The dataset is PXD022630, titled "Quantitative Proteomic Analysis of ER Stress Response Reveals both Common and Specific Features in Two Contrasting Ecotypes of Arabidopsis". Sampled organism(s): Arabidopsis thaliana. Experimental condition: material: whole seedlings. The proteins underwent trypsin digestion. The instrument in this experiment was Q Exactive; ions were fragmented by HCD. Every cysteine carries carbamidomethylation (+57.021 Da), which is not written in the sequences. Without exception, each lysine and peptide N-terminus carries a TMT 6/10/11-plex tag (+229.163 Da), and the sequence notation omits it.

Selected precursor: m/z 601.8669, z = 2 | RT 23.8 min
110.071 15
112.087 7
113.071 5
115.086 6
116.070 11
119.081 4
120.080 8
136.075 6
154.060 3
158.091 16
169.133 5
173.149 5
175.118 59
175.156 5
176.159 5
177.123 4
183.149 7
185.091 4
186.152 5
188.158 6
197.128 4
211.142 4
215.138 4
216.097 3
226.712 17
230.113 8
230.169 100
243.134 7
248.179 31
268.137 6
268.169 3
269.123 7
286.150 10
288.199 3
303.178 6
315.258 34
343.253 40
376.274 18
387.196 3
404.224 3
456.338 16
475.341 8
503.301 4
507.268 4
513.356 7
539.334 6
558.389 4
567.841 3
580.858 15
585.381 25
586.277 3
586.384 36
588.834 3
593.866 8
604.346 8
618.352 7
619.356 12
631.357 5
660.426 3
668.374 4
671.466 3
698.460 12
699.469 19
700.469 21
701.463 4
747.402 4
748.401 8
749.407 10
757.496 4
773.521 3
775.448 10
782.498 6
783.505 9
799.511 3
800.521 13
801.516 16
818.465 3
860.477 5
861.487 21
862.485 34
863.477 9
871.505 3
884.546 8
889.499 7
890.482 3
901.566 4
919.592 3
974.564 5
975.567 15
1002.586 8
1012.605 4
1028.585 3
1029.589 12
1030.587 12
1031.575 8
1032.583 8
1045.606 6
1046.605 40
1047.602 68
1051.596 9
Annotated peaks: 175.12 [y1+ +R]; 303.18 [y2+ +Q]; 404.22 [y3+ +T]; 618.35 [y5+ +LT]; 747.40 [y6+ +E]; 860.48 [y7+ +I]; 343.25 [b1+ +I]; 456.34 [b2+ +I]; 585.38 [b3+ +E]; 698.46 [b4+ +L]; 799.51 [b5+ +T]; 158.09 [y1-NH3+]; 286.15 [y2-NH3+]; 387.20 [y3-NH3+]; 315.26 [a1+]; 112.09 [imm. R-NH3]; 230.17 [intact tag]
Proposed sequence: IIELTTQR - firm
Error: -3.4 ppm
Explained intensity: 31%
Bonds covered: 7 of 7
Observed mass: 1201.719 Da
Stretches of unproven order: none